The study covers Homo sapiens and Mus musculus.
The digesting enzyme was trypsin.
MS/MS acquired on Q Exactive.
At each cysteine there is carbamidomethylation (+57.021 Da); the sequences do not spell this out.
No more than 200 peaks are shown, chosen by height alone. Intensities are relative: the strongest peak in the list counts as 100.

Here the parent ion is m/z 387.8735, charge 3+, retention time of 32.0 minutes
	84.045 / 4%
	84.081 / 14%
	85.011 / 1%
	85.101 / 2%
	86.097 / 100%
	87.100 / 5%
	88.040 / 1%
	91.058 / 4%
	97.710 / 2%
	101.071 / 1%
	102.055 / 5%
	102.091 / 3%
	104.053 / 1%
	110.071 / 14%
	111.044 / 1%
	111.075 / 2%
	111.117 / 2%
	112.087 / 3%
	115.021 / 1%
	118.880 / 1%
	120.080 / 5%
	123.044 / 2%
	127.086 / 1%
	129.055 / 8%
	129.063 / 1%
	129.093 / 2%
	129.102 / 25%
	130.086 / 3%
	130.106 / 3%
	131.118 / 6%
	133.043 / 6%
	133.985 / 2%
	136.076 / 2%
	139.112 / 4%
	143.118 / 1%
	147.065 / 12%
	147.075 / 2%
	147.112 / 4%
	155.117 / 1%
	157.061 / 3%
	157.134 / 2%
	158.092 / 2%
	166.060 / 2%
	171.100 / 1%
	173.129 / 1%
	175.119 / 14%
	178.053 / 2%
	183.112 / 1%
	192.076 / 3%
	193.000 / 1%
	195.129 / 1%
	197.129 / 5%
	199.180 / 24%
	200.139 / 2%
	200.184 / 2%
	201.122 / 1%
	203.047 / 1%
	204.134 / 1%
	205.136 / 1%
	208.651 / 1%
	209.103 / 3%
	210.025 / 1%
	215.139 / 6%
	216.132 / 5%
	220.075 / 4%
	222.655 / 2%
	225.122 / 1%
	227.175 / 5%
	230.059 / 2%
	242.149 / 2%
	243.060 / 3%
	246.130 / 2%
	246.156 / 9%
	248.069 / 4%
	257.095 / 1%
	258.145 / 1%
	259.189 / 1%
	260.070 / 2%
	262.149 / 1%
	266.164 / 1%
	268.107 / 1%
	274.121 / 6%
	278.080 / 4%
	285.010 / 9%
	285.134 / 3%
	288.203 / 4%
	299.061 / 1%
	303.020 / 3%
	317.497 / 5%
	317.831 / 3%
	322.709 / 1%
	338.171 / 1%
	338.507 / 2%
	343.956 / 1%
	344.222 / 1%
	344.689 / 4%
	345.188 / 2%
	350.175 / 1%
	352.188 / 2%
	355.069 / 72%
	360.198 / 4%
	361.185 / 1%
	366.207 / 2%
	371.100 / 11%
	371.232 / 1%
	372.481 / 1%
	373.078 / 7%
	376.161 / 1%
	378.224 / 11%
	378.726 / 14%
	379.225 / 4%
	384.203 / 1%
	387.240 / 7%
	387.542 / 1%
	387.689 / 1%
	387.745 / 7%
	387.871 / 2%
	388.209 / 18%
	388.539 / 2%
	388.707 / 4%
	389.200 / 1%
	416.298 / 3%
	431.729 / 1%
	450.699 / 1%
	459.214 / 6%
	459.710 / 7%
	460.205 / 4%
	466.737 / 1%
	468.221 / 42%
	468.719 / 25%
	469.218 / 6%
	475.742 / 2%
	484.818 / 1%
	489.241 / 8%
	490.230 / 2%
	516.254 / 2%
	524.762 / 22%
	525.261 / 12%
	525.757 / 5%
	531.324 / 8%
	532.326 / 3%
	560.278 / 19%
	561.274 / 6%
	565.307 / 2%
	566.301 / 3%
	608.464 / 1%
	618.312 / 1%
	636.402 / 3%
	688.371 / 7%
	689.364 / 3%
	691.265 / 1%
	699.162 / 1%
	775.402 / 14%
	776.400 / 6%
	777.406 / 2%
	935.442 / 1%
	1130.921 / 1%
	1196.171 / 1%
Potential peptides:
  ILCSKAENAR [0.99]
Modifications: only the fixed ones | Formula: C47H84N16O16S | Mass error: +1.3 ppm | Bond coverage: 9 of 9 | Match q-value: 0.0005 | Order taken from the database: none
Matched peaks: 84.05 [immonium E-H2O] | 84.08 [immonium K-NH3] | 86.10 [immonium L/I] | 87.10 [immonium L/I isotope] | 102.06 [immonium E] | 112.09 [immonium R-NH3] | 133.04 [immonium C(cam)] | 158.09 [y1-NH3] | 175.12 [y1] | 199.18 [a2] | 200.14 [int. KA] | 200.18 [a2 isotope] | 216.13 [int. SK] | 220.08 [int. CS-CO] | 227.18 [b2] | 230.06 [int. CS-H2O] | 246.16 [y2] | 248.07 [int. CS] | 274.12 [int. LC] | 344.69 [y6++] | 345.19 [y6++ isotope] | 350.18 [y9+++] | 360.20 [y3] | 376.16 [int. CSK] | 387.87 [precursor+++] | 459.21 [y8-H2O++] | 459.71 [y8-NH3++] | 468.22 [y8++] | 468.72 [y8++ isotope] | 469.22 [y8++ 2nd isotope] | 489.24 [y4] | 516.25 [y9-NH3++] | 524.76 [y9++] | 525.26 [y9++ isotope] | 560.28 [y5] | 688.37 [y6] | 775.40 [y7] | 776.40 [y7 isotope] | 777.41 [y7 2nd isotope] | 935.44 [y8]